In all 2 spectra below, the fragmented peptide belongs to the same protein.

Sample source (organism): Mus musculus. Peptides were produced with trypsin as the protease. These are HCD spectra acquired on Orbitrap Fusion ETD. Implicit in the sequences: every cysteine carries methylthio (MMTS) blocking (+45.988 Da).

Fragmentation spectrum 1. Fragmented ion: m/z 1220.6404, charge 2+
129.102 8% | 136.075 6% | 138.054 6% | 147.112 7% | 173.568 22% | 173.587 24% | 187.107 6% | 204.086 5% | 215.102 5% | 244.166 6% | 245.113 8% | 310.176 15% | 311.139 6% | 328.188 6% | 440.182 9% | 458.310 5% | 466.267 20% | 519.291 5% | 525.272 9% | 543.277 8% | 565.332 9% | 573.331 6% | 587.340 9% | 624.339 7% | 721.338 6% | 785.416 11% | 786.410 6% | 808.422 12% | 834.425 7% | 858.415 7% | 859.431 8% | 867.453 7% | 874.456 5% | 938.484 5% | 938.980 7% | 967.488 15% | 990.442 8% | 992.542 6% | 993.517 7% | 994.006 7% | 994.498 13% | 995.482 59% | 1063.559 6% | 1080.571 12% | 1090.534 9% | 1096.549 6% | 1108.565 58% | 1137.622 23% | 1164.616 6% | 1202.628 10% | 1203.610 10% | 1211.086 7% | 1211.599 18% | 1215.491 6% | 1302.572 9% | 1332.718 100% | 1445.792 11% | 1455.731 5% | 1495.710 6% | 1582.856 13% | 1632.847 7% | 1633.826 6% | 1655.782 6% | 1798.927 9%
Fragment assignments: {"y1+ +K": 147.112, "y2+ +Y": 310.176, "y4+ +GV": 466.267, "y5+ +V": 565.332, "y7+ +NE": 808.422, "y9+ +AL": 992.542, "y10+ +A": 1063.559, "y11+ +T": 1164.616, "y13+ +PA": 1332.718, "y14+ +I": 1445.792, "y15+ +H": 1582.856, "y17+ +SE": 1798.927, "b2+ +DV": 215.102, "b3+ +L": 328.188, "b5+ +QS": 543.277, "b8+ +VSE": 858.415, "b9+ +H": 995.482, "b10+ +I": 1108.565, "b16+": 1632.847, "b18++ +NE": 938.484, "y1-H2O+": 129.102, "b5-H2O+": 525.272, "b6-H2O+": 624.339, "b10-H2O+": 1090.534, "a2+": 187.107, "a9+": 967.488, "a10+": 1080.571, "imm. Y": 136.075, "b18++ M+1": 938.980}
Proposed peptides:
  DVLQSVSEHIPATAALNEVGVYK (0.99)

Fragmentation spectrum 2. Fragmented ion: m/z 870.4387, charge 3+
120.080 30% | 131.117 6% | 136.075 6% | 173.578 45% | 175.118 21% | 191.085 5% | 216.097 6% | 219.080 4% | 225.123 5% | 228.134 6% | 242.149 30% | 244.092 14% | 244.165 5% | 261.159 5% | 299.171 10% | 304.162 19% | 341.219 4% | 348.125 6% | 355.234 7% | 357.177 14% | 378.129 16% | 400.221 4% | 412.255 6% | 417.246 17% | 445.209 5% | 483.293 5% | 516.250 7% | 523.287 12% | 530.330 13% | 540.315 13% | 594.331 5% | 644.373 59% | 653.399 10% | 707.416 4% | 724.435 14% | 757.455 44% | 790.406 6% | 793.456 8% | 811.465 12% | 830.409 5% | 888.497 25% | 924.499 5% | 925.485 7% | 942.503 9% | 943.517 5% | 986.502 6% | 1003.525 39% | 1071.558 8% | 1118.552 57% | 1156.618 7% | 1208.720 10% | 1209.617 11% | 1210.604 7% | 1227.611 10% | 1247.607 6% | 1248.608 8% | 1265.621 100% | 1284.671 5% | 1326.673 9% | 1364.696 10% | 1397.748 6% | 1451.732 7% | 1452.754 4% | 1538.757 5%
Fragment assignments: {"y1+ +R": 175.118, "y2+ +E": 304.162, "y3+ +L": 417.246, "y4+ +L": 530.330, "y5+ +N": 644.373, "y6+ +I": 757.455, "y7+ +M": 888.497, "y8+ +D": 1003.525, "y9+ +D": 1118.552, "y10+ +F": 1265.621, "y11+ +V": 1364.696, "y12+ +S": 1451.732, "y13+ +S": 1538.757, "y22++": 1248.608, "b2+ +LQ": 242.149, "b3+ +L": 355.234, "b4+ +G": 412.255, "b5+ +Q": 540.315, "b6+ +L": 653.399, "b7+ +A": 724.435, "b8+ +S": 811.465, "b9+ +M": 942.503, "b10+ +E": 1071.558, "y3-NH3+": 400.221, "y8-NH3+": 986.502, "y10-H2O+": 1247.607, "b2-NH3+": 225.123, "b5-NH3+": 523.287, "b7-NH3+": 707.416, "b8-H2O+": 793.456, "b9-H2O+": 924.499, "b9-NH3+": 925.485, "b12-H2O+": 1227.611, "b13-H2O+": 1326.673, "internal SM-CO": 191.085, "internal SM": 219.080, "internal IN": 228.134, "internal QLG": 299.171, "internal INL": 341.219, "internal SME": 348.125, "internal FDD": 378.129, "imm. F": 120.080}
Proposed peptides:
  LQLGQLASMESSVFDDMINLLER (0.99)

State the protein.
RAD50-interacting protein 1 (Rint1, Q8BZ36).

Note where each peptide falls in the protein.
LQLGQLASMESSVFDDMINLLER (579-601), DVLQSVSEHIPATAALNEVGVYK (749-771).

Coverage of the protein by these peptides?
The protein has 792 residues and they cover 46 of them (6%).